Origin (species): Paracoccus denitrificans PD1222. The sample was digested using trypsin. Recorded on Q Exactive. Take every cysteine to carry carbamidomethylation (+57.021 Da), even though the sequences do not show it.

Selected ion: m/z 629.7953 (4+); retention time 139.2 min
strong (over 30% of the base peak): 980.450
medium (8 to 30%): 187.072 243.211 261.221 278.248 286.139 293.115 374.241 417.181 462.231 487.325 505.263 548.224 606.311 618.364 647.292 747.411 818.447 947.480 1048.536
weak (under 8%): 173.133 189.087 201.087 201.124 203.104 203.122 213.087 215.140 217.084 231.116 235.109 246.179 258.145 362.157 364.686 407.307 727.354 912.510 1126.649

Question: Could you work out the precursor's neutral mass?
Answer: Multiplying (m/z − 1.00728) by 4 gives a neutral mass of 2515.152 Da.

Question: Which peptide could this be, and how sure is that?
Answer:
1) DAVMMVESEAYELTEAEMLGAVK, probability 99%

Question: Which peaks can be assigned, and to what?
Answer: 187.072 = b2 | 189.087 = internal-ES-CO | 201.087 = internal-EA | 203.122 = internal-VM-CO | 215.140 = internal-LT | 217.084 = internal-ES | 231.116 = internal-VM | 235.109 = internal-AY | 246.179 = y2 | 258.145 = a3 | 286.139 = b3 | 293.115 = internal-YE | 362.157 = internal-VMM | 374.241 = y4 | 417.181 = b4 | 487.325 = y5 | 548.224 = b5 | 618.364 = y6 | 647.292 = b6 | 747.411 = y7 | 818.447 = y8 | 947.480 = y9 | 1048.536 = y10

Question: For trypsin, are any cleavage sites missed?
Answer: None were missed.

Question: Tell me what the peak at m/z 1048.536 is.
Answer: What appears at m/z 1048.536 is y10, namely the last 10 residues (TEAEMLGAVK), charge 1+.